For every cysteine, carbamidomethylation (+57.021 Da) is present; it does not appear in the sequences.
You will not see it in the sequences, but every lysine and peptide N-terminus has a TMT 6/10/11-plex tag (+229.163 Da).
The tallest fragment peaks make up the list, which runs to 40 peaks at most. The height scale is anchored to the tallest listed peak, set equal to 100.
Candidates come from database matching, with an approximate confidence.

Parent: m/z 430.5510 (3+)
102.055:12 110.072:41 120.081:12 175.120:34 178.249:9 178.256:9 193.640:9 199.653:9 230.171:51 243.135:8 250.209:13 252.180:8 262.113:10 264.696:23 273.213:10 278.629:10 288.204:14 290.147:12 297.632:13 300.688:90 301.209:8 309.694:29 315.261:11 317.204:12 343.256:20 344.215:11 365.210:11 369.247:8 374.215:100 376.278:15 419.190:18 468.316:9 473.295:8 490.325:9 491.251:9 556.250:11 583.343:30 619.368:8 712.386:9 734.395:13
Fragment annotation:
* 102.055 = immonium E
* 110.072 = immonium H
* 120.081 = immonium F
* 175.120 = y1
* 230.171 = intact tag
* 278.629 = y4++
* 290.147 = y2
* 315.261 = a1
* 343.256 = b1
* 419.190 = y3
* 490.325 = b2
* 556.250 = y4
* 619.368 = b3
* 734.395 = b4
Rank 1: IFEDHEDR
Certainty: 0.99
Theoretical neutral mass: 1288.6251 Da | Mass error: +4.7 ppm | Backbone bonds with an ion: 7 of 7 | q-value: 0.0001 | Species: Desulfitobacterium hafniense | Residues whose order the peaks leave open: none

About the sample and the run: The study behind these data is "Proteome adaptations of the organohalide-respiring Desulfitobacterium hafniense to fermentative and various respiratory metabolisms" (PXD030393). Source species: Desulfitobacterium hafniense DCB-2. Sample conditions: strain: DCB-2; material: cells; extract: OFF-Gel peptide fraction; fraction: 01. Enzymatic digestion was performed using trypsin. Instrument = Orbitrap Fusion Lumos; fragmentation = HCD.